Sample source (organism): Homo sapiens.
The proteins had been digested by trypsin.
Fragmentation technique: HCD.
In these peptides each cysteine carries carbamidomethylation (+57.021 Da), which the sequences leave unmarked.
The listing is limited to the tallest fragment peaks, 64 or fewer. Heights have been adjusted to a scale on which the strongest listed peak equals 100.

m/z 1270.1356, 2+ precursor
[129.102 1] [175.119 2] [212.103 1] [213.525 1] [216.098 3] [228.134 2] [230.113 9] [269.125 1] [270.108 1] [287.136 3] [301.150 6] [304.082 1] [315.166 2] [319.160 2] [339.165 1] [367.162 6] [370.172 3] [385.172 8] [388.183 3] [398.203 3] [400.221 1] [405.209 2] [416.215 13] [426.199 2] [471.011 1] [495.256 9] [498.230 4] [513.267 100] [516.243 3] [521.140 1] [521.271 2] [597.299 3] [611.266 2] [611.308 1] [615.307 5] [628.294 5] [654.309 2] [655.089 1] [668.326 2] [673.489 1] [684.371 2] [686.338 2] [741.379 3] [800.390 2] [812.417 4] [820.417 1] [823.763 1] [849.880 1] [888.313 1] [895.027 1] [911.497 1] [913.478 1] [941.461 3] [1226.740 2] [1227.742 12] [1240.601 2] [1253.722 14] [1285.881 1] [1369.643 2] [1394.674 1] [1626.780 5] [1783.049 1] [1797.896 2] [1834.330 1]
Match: TQASQVQGLGSLEEAVEALDPPGDK
Estimated probability: 99%
Mods: none
Formula: C107H175N29O42
Calculated monoisotopic mass: 2538.2449 Da
Explained intensity: 73%
Protein match: Rho GTPase-activating protein 4 (ARHGAP4, P98171)
Position in protein: 294-318
Protein's organism: Homo sapiens
Order taken from the database: T1-Q2, Q7-G8, G10-L12, E14-V16, G23-K25
Annotation:
[129.102 1][y1-H2O+] [175.119 2][unassigned] [212.103 1][b2-H2O+] [213.525 1][unassigned] [216.098 3][int. SQ] [228.134 2][int. QV] [230.113 9][b2+] [269.125 1][int. QAS-H2O] [270.108 1][int. PGD] [287.136 3][int. QAS] [301.150 6][b3+] [304.082 1][unassigned] [315.166 2][int. SQV] [319.160 2][y3+] [339.165 1][unassigned] [367.162 6][int. DPPG] [370.172 3][b4-H2O+] [385.172 8][unassigned] [388.183 3][b4+] [398.203 3][y4-H2O+] [400.221 1][unassigned] [405.209 2][unassigned] [416.215 13][y4+] [426.199 2][unassigned] [471.011 1][unassigned] [495.256 9][y5-H2O+] [498.230 4][b5-H2O+] [513.267 100][y5+] [516.243 3][b5+] [521.140 1][unassigned] [521.271 2][unassigned] [597.299 3][b6-H2O+] [611.266 2][y6-NH3+] [611.308 1][unassigned] [615.307 5][b6+] [628.294 5][y6+] [654.309 2][unassigned] [655.089 1][unassigned] [668.326 2][unassigned] [673.489 1][unassigned] [684.371 2][unassigned] [686.338 2][unassigned] [741.379 3][y7+] [800.390 2][b8+] [812.417 4][y8+] [820.417 1][unassigned] [823.763 1][unassigned] [849.880 1][unassigned] [888.313 1][unassigned] [895.027 1][unassigned] [911.497 1][unassigned] [913.478 1][b9+] [941.461 3][y9+] [1226.740 2][unassigned] [1227.742 12][unassigned] [1240.601 2][y12+] [1253.722 14][unassigned] [1285.881 1][unassigned] [1369.643 2][y13+] [1394.674 1][unassigned] [1626.780 5][y16+] [1783.049 1][unassigned] [1797.896 2][unassigned] [1834.330 1][unassigned]